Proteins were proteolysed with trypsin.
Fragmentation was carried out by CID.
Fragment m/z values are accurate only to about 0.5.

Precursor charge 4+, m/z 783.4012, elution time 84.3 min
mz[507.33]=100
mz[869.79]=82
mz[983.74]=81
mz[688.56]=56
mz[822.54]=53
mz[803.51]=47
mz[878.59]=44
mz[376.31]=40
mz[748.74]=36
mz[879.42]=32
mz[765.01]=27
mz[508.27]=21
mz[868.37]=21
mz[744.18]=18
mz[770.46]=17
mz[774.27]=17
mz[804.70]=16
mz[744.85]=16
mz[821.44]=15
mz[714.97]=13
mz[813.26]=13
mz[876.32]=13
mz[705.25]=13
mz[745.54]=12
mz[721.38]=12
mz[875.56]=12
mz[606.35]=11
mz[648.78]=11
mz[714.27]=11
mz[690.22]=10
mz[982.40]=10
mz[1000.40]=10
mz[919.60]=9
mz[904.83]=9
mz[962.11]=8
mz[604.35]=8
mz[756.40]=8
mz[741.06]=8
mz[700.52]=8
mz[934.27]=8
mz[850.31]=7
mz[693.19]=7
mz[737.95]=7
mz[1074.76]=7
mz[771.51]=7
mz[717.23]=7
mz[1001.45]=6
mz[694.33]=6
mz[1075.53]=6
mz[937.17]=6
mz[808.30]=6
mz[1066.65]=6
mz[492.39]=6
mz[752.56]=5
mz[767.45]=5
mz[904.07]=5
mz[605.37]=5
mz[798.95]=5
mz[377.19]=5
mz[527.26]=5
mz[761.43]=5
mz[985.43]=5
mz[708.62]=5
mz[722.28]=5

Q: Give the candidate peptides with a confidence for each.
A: [+229.1629]-VFQTYDPEDNGFIPDSLLEDVMK[+229.1629] - almost certain, 99%

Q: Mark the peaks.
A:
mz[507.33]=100 y2
mz[869.79]=82 none
mz[983.74]=81 none
mz[688.56]=56 y10^2
mz[822.54]=53 none
mz[803.51]=47 none
mz[878.59]=44 b13^2
mz[376.31]=40 y1
mz[748.74]=36 b11^2
mz[879.42]=32 none
mz[765.01]=27 none
mz[508.27]=21 y2 isotope
mz[868.37]=21 b5
mz[744.18]=18 none
mz[770.46]=17 none
mz[774.27]=17 none
mz[804.70]=16 none
mz[744.85]=16 y11^2
mz[821.44]=15 none
mz[714.97]=13 none
mz[813.26]=13 none
mz[876.32]=13 none
mz[705.25]=13 b4
mz[745.54]=12 none
mz[721.38]=12 y4
mz[875.56]=12 none
mz[606.35]=11 y3
mz[648.78]=11 none
mz[714.27]=11 none
mz[690.22]=10 none
mz[982.40]=10 none
mz[1000.40]=10 none
mz[919.60]=9 none
mz[904.83]=9 none
mz[962.11]=8 none
mz[604.35]=8 b3
mz[756.40]=8 none
mz[741.06]=8 none
mz[700.52]=8 none
mz[934.27]=8 none
mz[850.31]=7 none
mz[693.19]=7 none
mz[737.95]=7 none
mz[1074.76]=7 y17^2
mz[771.51]=7 none
mz[717.23]=7 none
mz[1001.45]=6 none
mz[694.33]=6 none
mz[1075.53]=6 none
mz[937.17]=6 none
mz[808.30]=6 none
mz[1066.65]=6 none
mz[492.39]=6 none
mz[752.56]=5 none
mz[767.45]=5 none
mz[904.07]=5 y14^2
mz[605.37]=5 none
mz[798.95]=5 none
mz[377.19]=5 y1 isotope
mz[527.26]=5 none
mz[761.43]=5 none
mz[985.43]=5 none
mz[708.62]=5 none
mz[722.28]=5 y4 isotope